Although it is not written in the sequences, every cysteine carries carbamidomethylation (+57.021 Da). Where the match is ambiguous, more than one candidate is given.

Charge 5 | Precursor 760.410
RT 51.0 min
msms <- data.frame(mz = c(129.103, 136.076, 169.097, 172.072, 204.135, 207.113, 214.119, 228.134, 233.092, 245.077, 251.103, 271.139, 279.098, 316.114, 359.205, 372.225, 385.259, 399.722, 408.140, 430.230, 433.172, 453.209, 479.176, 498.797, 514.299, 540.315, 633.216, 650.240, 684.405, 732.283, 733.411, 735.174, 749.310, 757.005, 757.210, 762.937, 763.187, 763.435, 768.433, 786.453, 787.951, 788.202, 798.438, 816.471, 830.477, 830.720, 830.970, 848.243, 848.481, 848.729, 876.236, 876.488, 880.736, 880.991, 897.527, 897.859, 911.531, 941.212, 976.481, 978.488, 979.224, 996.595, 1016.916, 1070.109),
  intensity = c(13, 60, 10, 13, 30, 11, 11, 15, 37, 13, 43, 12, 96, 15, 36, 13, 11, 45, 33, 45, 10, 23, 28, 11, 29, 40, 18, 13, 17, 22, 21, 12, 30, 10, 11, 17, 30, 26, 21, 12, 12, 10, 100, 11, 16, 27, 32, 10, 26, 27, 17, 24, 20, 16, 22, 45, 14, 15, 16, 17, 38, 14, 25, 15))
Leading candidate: YDEAGNVLNMGTSIVEKGKTKYVIFKIPATVPEGK selected as M+1 (confidence 0.70); YDEAGNVLN[+0.9840]MGTSIVEKGKTKYVIFKIPATVPEGK (confidence 0.20)
Deamidation and a 13C precursor both add about 1 Da.
From protein: Beta,beta-carotene 15,15'-dioxygenase (BCO1, Q9HAY6)
Taxon: Homo sapiens
Peak annotations for the leading candidate:
- 129.103: y1-H2O
- 136.076: imm Y
- 169.097: internal PA
- 172.072: internal GN
- 204.135: y2
- 214.119: internal NV
- 228.134: internal LN
- 245.077: internal DE
- 251.103: a2
- 271.139: internal GNV
- 279.098: b2
- 316.114: internal DEA
- 399.722: y8++
- 408.140: b3
- 430.230: y4
- 479.176: b4
- 633.216: b6-NH3
- 650.240: b6
- 732.283: b7-NH3
- 749.310: b7
- 798.438: y8
- 897.527: y25+++
- 897.859: y25+++ isotope
- 911.531: y9
- 941.212: y26+++
- 979.224: y27+++
- 1016.916: y28+++

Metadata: Organism of origin: Homo sapiens. Precursor fragmentation: HCD.